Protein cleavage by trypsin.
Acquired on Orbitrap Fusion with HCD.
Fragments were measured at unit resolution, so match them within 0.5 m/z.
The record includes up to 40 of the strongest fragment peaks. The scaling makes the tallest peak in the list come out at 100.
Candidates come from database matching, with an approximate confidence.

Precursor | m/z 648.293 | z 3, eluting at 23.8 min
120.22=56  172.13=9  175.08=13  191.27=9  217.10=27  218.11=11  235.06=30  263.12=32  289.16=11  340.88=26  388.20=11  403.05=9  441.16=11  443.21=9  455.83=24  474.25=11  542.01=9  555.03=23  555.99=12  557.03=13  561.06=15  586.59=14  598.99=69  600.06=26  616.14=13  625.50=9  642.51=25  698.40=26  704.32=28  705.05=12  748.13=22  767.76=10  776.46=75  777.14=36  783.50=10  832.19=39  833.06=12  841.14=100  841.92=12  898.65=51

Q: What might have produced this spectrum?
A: FDEGSIGRGNPDQEHER
Conf.: 99%

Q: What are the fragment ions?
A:
| m/z | ion |
|---|---|
| 841.14 | y15++ |
| 776.46 | y14++ |
| 120.22 | Imm-F |
| 898.65 | y16++ |
| 263.12 | b2 |
| 235.06 | a2 |
| 704.32 | y12++ |
| 698.40 | y5 |
| 642.51 | parent-H2O+++ |
| 455.83 | y7++ |
| 748.13 | y13++ |
| 561.06 | y15+++ |
| 175.08 | y1 |
| 441.16 | y3 |

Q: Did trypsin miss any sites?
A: Yes, 1: after R8.

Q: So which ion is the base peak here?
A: The signal at m/z 841.14 is annotated y15++: the last 15 residues (EGSIGRGNPDQEHER), charge 2+.